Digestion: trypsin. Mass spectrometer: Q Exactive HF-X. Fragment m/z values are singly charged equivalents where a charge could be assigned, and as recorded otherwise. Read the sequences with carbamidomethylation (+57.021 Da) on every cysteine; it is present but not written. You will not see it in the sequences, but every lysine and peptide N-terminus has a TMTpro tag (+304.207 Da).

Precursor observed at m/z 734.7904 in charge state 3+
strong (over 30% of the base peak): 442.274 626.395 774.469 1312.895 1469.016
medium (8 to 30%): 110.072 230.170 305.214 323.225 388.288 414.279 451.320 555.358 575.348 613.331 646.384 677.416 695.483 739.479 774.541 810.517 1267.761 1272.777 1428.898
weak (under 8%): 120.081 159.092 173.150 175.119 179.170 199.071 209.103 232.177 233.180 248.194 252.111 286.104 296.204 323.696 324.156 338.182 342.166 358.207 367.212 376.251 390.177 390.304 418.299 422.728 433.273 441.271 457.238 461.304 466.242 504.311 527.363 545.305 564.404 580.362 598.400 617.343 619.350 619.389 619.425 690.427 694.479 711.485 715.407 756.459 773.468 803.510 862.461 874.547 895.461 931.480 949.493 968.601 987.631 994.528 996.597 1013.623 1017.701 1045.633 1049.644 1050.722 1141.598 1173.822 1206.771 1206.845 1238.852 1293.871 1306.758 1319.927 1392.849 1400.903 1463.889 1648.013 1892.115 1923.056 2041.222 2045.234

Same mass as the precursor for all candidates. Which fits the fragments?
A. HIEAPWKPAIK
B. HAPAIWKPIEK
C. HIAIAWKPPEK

(C)
The matched b and y ions number 5 for A, 3 for B and 15 for C.

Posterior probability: 0.99
Ions assigned: imm. H at 110.072, imm. W at 159.092, whole tag at 305.214, internal PPE at 324.156, a(1) at 414.279, b(1) at 442.274, y(1) at 451.320, a(2) at 527.363, b(2) at 555.358, y(2) at 580.362, a(3) at 598.400, internal WK at 619.389, b(3) at 626.395, y(3) at 677.416, internal AWK at 690.427, a(4) at 711.485, b(4) at 739.479, y(4)-H2O at 756.459, y(4) at 774.469, internal IAWK at 803.510, b(5) at 810.517, a(6) at 968.601, b(6) at 996.597, y(5) at 1206.771, y(6) at 1392.849, a(7) at 1400.903, b(7) at 1428.898, y(7) at 1463.889, y(9) at 1648.013